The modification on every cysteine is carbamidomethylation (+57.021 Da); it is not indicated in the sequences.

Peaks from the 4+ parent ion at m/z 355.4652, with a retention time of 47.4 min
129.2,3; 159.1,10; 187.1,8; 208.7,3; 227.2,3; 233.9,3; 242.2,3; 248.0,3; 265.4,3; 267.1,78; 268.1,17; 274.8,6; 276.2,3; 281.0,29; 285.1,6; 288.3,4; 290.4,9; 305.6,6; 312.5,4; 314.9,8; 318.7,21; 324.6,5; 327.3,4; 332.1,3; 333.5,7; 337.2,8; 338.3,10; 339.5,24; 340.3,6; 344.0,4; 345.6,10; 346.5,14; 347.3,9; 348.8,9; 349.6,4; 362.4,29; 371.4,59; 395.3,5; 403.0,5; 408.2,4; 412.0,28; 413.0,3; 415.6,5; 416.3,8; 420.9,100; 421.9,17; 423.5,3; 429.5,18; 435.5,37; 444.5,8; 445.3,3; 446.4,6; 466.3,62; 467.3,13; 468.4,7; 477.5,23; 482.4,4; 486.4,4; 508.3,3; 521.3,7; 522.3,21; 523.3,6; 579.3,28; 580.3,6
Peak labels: y7 2+ 420.9, b5 466.3, y6 2+ 371.4, y6-H2O 2+ 362.4, b6 579.3, y8 2+ 477.5, y8 3+ 318.7, b5 iso1 467.3, b6 2+ 290.4, b6 iso1 580.3
Best candidate: TPVPALVLTDHKK (0.95)
Modified residues: none
Calculated monoisotopic mass: 1417.8293 Da
Bonds covered: 3 of 12
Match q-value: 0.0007
Residues whose order the peaks leave open: T1-A5, L8-K13

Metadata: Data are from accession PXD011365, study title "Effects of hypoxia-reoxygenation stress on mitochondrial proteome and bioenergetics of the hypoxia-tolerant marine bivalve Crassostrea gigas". Source species: Magallana gigas. Conditions of this sample: material: gill mitochondria; extract: phosphoprotein-enriched mitochondrial proteins. The protease used was trypsin. How were the ions fragmented? By CID. Fragment tolerance: 0.5 m/z.